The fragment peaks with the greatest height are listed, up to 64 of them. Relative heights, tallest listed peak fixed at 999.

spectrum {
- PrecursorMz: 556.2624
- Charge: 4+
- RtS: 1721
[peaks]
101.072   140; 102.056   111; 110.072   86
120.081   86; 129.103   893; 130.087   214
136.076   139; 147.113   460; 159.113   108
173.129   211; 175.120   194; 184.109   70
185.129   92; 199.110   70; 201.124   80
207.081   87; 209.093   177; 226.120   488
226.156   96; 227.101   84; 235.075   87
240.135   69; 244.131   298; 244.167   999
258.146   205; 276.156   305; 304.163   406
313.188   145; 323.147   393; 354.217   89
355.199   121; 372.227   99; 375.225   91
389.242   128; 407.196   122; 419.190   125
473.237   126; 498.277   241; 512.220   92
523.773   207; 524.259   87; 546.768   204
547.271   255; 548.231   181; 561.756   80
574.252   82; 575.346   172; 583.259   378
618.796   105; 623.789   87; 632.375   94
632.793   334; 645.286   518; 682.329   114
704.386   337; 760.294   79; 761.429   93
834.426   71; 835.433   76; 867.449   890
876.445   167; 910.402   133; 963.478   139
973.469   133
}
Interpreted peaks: y1 (175.120), y2 (304.163), y3 (419.190), y4 (548.231), y5 (645.286), y5++ (323.147), b3 (244.131), b12++ (583.259), b13++ (632.793), b14++ (682.329), b3-H2O (226.120), b12-H2O++ (574.252), b13-H2O++ (623.789), imm E (102.056), imm H (110.072)
Peptide call: AATM(ox)TAAGHHAEVVVDPEDER, very likely, 90%
Modified residues: oxidation on M4
Chemical formula: C91H144N28O35S
Theoretical neutral mass: 2221.0070 Da
Matched intensity: 29%
Backbone bonds with an ion: 9 of 20
From protein: Bystin (BYSL, Q13895)
Protein's organism: Homo sapiens
Apparently also in the isolation window: DKYESLVEK (2+, m/z 555.79): y1 (147.113), y2 (276.156), y3 (375.225), b3 (407.196), y5 (575.346), y6 (704.386), y7 (867.449)

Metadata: The material is from Homo sapiens. Conditions of this sample: strain: U-2 OS; material: cells. Proteolytic enzyme: trypsin. Precursors were fragmented using HCD; instrument: Q Exactive HF.